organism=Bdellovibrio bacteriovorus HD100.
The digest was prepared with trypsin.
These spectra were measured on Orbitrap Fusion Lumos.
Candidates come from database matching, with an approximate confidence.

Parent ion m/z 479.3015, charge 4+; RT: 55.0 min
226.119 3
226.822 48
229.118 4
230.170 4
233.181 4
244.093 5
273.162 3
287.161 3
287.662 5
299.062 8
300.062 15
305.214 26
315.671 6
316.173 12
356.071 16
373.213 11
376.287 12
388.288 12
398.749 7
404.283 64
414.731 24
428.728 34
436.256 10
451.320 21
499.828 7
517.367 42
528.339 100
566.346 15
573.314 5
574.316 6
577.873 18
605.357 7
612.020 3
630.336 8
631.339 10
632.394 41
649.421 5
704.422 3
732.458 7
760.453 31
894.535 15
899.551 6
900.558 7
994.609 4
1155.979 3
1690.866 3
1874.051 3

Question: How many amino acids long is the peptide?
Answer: Length: 9 residues.

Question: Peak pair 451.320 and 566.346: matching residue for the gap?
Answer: The distance between the peaks is 115.026, which fits the residue mass of aspartate (D), 115.027.

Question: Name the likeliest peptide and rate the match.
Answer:
  [TMTpro]-VIDQVGK[TMTpro]DK[TMTpro] (99%)

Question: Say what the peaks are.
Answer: 528.339 [y4²⁺]; 404.283 [b1]; 517.367 [b2]; 632.394 [b3]; 760.453 [b4]; 305.214 [tag ion]; 451.320 [y1]; 577.873 [y5²⁺]; 566.346 [y2]; 376.287 [a1]; 499.828 [y3²⁺]; 732.458 [a4]; 605.357 [int(GK[TMTpro]D)]; 244.093 [int(DQ)]; 229.118 [int(ID)]; 704.422 [int(VGK[TMTpro]D)]